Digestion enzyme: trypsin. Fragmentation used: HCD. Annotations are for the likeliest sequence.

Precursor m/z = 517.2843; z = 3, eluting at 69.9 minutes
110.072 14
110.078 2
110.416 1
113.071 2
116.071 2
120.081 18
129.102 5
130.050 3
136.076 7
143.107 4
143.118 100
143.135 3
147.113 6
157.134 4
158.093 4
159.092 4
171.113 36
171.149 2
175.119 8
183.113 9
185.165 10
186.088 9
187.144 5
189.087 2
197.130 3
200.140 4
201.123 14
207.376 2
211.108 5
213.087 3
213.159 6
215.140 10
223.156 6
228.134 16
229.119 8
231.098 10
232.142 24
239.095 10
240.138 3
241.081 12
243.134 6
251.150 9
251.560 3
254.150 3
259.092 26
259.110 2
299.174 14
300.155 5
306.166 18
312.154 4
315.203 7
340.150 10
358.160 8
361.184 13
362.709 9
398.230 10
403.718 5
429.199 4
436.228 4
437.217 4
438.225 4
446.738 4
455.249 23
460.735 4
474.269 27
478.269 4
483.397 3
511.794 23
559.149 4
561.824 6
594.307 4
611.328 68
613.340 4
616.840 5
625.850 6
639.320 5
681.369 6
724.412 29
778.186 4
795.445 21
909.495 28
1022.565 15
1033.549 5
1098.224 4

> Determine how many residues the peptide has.
It contains 14 residues.

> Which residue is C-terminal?
Arginine, i.e. R.

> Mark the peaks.
ion	m/z
y1+	175.119
y2+	232.142
y3+	361.184
y4+	474.269
y5+	611.328
y5++	306.166
y6+	724.412
y6++	362.709
y7+	795.445
y7++	398.230
y8+	909.495
y8++	455.249
y9+	1022.565
y9++	511.794
y11++	625.850
b2+	171.113
b3+	300.155
b4+	429.199
y1-NH3+	158.093
y5-NH3+	594.307
y8-NH3++	446.738
y11-H2O++	616.840
y12-H2O++	681.369
a2+	143.118
internal-VL-CO	185.165
internal-NA	186.088
internal-LN-CO	200.140
internal-EV-CO	201.123
internal-EV-H2O	211.108
internal-VL	213.159
internal-LE-CO	215.140
internal-IH-CO	223.156
internal-LN	228.134
internal-EV	229.119
internal-EE-CO	231.098
internal-EE-H2O	241.081
internal-LE	243.134
internal-IH	251.150
internal-EE	259.092
internal-LNA	299.174
internal-EEV-H2O	340.150
internal-EEV	358.160
internal-HLEG	437.217
Imm-H	110.072

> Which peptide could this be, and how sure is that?
GLEEVLNAIHLEGR [very strong, 99%]

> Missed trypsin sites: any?
No missed cleavages.

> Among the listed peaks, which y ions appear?
y1, y2, y3, y4, y5, y6, y7, y8, y9 and y11.